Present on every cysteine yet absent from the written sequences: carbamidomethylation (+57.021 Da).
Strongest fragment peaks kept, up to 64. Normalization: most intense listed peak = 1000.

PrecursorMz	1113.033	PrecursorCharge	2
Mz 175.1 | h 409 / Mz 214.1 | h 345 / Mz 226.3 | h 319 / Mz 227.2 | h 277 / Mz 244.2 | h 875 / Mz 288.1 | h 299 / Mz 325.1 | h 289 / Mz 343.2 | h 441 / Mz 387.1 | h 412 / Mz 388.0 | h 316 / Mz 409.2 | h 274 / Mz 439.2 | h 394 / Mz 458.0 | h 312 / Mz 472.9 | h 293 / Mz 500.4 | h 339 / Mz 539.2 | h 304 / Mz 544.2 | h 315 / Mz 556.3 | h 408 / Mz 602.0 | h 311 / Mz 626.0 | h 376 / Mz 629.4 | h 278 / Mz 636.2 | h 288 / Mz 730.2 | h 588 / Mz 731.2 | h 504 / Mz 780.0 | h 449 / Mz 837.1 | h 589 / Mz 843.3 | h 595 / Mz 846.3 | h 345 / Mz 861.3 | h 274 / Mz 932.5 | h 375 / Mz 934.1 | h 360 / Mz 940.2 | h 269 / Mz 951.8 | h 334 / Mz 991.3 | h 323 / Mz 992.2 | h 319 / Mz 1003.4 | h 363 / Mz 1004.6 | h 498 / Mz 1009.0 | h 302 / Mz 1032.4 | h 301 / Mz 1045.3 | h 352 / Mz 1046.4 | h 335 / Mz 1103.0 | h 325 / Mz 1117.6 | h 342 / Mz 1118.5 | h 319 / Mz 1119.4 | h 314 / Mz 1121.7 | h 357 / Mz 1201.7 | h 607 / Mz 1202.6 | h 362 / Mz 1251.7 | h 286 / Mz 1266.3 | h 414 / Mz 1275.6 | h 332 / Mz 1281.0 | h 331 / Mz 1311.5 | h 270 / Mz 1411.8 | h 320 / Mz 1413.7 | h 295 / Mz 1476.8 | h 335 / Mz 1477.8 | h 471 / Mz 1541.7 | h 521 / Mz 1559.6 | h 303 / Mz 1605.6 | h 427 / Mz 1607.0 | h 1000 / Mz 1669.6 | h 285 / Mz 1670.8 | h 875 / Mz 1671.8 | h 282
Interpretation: ENVNVEEM(ox)FNCITELVLR, confident, 99%
Modified residues: oxidation on M8
Theoretical neutral mass: 2224.0504 Da
Share of listed intensity explained: 28%
Bonds covered: 13 of 17
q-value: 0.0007
Organism: Homo sapiens
Precursor neutral mass: 2224.051 Da
Order taken from the database: E1-N2, N4-V5, M8-F9
Identified fragments:
  175.1 y1
  244.2 b2
  288.1 y2
  325.1 b3-18
  343.2 b3
  387.1 y3
  439.2 b4-18
  500.4 y4
  539.2 b5-17
  556.3 b5
  629.4 y5
  730.2 y6
  843.3 y7
  1003.4 y8
  1117.6 y9
  1411.8 y11
  1669.6 y13

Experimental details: Species in the dataset: Homo sapiens and Human coronavirus OC43. Sample conditions: strain: HEK293; material: cells. Protease used: trypsin. Precursors were fragmented using HCD; instrument: Orbitrap Fusion Lumos. Fragment masses are of low resolution, good to about 0.5 m/z.